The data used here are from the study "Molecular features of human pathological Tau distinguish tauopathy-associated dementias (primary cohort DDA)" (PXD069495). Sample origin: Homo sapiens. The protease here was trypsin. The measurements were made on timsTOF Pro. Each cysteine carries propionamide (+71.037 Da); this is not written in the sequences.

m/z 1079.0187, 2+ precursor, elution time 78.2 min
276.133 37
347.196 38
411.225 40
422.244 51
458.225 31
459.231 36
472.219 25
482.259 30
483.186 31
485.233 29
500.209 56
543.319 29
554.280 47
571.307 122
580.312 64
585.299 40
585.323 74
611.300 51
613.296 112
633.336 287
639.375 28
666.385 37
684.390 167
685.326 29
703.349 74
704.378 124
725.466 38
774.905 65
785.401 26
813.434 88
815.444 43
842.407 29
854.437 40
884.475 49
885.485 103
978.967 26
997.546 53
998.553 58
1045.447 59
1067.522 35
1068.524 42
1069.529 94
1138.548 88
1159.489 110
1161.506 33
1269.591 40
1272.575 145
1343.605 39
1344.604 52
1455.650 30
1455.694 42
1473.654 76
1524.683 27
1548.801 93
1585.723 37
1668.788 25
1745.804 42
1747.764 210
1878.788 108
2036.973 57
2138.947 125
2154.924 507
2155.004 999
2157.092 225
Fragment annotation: y3 at 422.244 | y5 at 633.336 | y6 at 704.378 | y9 at 1067.522 | y10 at 1138.548 | y11 at 1269.591 | y15 at 1668.788 | b7 at 703.349 | b15 at 1524.683 | b7-H2O at 685.326 | y9 isotope at 1068.524
Best match: AAACTTLGQMATDFAPNFQK [high]
Mods: only the fixed ones
Precursor error: +9.2 ppm
Explained intensity: 15%
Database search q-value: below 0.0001
Protein: Ran-binding protein 6 (RANBP6, O60518)
Species: Homo sapiens
Precursor neutral mass: 2156.023 Da
Order not fixed by the main ion series: A1-T5, T6-L7, G8-Q9, T12-F14, P16-N17, F18-K20